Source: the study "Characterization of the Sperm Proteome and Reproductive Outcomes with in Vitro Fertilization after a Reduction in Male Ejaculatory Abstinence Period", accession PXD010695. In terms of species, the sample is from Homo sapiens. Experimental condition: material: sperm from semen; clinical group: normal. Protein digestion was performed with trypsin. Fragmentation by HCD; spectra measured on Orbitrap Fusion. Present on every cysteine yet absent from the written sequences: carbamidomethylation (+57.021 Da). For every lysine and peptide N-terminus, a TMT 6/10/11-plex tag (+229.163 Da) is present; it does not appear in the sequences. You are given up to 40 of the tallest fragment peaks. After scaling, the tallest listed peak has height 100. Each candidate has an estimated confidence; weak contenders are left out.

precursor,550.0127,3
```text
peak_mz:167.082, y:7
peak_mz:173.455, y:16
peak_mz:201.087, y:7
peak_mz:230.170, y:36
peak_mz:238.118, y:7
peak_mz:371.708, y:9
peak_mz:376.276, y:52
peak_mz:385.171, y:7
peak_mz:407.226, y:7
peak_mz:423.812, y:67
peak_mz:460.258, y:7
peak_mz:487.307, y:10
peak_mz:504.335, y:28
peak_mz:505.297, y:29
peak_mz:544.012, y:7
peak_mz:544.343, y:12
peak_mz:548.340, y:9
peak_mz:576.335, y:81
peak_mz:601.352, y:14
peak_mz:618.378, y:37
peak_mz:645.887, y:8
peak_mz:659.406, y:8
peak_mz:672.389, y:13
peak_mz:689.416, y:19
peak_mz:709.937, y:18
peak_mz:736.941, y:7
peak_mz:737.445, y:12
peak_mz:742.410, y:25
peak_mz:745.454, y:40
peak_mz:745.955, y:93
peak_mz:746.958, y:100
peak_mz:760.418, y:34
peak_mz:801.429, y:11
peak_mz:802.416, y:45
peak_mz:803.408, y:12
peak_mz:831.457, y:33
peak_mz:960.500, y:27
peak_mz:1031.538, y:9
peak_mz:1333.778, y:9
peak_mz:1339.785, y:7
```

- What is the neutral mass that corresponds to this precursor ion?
  It comes to 1647.016 Da, via (m/z − 1.00728) × 3.

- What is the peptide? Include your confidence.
    TENIDIKK 0.98

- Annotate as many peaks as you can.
  376.28 is y1, 423.81 is y3++, 659.41 is y7++, 460.26 is b2, 802.42 is b5, 544.01 is prec-H2O+++, 544.34 is prec-NH3+++, 230.17 is intact tag
Likely co-fragmented peptide: FQAPSAEANQK, charge 3, m/z 550.31; its peaks: 504.34 is y2, 505.30 is b2, 576.34 is b3, 618.38 is y3, 689.42 is y4, 760.42 is b5, 831.46 is b6, 960.50 is b7, 1031.54 is b8